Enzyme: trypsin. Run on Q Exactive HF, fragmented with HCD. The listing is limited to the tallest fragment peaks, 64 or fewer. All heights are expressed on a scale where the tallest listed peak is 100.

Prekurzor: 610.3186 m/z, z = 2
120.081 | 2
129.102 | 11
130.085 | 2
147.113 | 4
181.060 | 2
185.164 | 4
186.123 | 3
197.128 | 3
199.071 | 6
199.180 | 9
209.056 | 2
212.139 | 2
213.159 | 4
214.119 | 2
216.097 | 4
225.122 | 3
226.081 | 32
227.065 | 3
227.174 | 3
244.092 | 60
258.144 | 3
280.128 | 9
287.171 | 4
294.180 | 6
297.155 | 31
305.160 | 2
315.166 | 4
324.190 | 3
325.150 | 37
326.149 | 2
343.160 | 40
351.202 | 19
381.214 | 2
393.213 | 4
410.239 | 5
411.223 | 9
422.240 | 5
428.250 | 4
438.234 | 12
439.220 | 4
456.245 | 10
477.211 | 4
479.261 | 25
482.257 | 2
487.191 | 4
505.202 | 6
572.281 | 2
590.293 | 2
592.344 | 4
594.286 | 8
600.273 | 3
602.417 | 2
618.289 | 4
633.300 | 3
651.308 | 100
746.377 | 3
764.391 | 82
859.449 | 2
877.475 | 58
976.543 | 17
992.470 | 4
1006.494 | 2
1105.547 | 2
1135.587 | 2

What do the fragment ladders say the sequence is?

The precursor ion at m/z 610.3186 carries charge 2+, so its neutral mass is 1218.623 Da.

Beginning at water plus a proton (19.018), read the y ions from the C-terminus:
y1 147.113: +128.095 = K
y2 294.180: +147.067 = F
y3 351.202: +57.022 = G
y4 422.240: +71.038 = A
y5 479.261: +57.021 = G
y6 594.286: +115.025 = D
y7 651.308: +57.022 = G
y8 764.391: +113.083 = L/I
y9 877.475: +113.084 = L/I
y10 976.543: +99.068 = V
Step from the final y ion to the whole peptide (MH+): 243.09 = possibly D + Q, or E + N, or G + W (order not shown)

The b ions, taken from the N-terminus, build up from a proton (1.007):
b2 244.092: +243.085 = possibly D + Q, or E + N, or G + W (order not shown)
b3 343.160: +99.068 = V
b4 456.245: +113.085 = L/I

From these steps alone: <243.085>VLLGDGAGFK. L is written for L/I.

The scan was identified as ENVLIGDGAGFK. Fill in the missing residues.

EN weighs 243.086, for the gap of 243.085.
Calculated mass 1218.624 Da; observed 1218.623 Da.

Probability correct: 99%
Peak annotations: imm(F) = 120.081 | y1-H2O = 129.102 | y1-NH3 = 130.085 | y1 = 147.113 | int VL-CO = 185.164 | int NV-CO = 186.123 | int LI-CO = 199.180 | int VL = 213.159 | int NV = 214.119 | a2 = 216.097 | b2-H2O = 226.081 | b2-NH3 = 227.065 | int LI = 227.174 | b2 = 244.092 | y2 = 294.180 | a3 = 315.166 | b3-H2O = 325.150 | b3 = 343.160 | y3 = 351.202 | y4 = 422.240 | a4 = 428.250 | b4-H2O = 438.234 | b4-NH3 = 439.220 | b4 = 456.245 | y5 = 479.261 | y6 = 594.286 | y7-H2O = 633.300 | y7 = 651.308 | y8-H2O = 746.377 | y8 = 764.391 | y9 = 877.475 | y10 = 976.543